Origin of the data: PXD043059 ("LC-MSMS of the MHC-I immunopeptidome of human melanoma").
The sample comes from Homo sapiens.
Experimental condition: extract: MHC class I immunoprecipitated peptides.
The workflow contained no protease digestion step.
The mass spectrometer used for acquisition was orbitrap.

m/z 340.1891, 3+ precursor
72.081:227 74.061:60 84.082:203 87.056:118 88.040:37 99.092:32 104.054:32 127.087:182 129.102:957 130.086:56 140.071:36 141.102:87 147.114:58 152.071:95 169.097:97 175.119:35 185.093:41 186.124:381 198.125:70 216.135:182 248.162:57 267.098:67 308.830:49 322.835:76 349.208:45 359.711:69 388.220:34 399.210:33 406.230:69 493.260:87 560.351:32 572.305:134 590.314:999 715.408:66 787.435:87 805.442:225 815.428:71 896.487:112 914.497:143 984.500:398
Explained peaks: {"V immonium": 72.081, "y1^2": 74.061, "K-NH3 immonium": 84.082, "a1": 87.056, "y1-H2O": 129.102, "y1-NH3": 130.086, "y1": 147.114, "internal-PS": 185.093, "a2": 186.124, "internal-SK-H2O": 198.125, "internal-SK": 216.135, "y2": 248.162, "y3": 349.208, "y7^2": 359.711, "y4-H2O": 388.220, "y4": 406.230, "y5": 493.260, "y6-H2O": 572.305, "y6": 590.314, "y8-H2O": 787.435, "y8": 805.442}
What it could be:
1) NVSKPSGTTK - 0.99
Chemical formula: C42H75N13O16
Precursor error: -0.0 ppm
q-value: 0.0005
Protein: GRB10-interacting GYF protein 2 (GIGYF2, Q6Y7W6)
Protein's organism: Homo sapiens
Neutral mass: 1017.545 Da
Order not fixed by the main ion series: N1-V2